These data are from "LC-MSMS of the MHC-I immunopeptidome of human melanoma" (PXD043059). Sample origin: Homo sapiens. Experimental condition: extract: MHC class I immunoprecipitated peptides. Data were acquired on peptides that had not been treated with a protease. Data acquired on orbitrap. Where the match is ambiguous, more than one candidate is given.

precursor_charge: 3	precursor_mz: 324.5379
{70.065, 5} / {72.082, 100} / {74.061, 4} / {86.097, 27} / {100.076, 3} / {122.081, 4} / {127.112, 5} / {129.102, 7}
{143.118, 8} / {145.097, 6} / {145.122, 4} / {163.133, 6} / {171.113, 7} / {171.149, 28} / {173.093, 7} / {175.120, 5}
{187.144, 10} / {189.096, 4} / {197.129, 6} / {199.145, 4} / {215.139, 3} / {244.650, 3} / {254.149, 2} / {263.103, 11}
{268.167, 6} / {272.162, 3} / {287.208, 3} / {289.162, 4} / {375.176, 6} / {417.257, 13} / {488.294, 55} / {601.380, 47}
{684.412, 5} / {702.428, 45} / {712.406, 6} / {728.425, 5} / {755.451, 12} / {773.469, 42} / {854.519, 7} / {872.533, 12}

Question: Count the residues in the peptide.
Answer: Length: 9 residues.

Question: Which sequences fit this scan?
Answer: VVATIAKNR (very high)

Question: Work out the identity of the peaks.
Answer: 72.08: immonium V | 488.29: y_4 | 601.38: y_5 | 702.43: y_6 | 773.47: y_7 | 171.15: a_2 | 86.10: immonium L/I | 417.26: y_3 | 755.45: y_7-H2O | 872.53: y_8 | 187.14: internal TI-CO | 143.12: internal VA-CO | 173.09: internal AT | 171.11: internal VA | 854.52: y_8-H2O | 145.10: internal AT-CO | 197.13: internal TI-H2O | 684.41: y_6-H2O | 175.12: y_1 | 199.15: b_2 | 289.16: y_2 | 74.06: immonium T | 272.16: internal VAT | 215.14: internal TI | 244.65: y_4²⁺ | 254.15: internal VAT-H2O

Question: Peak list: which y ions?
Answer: y1, y2, y3, y4, y5, y6, y7 and y8.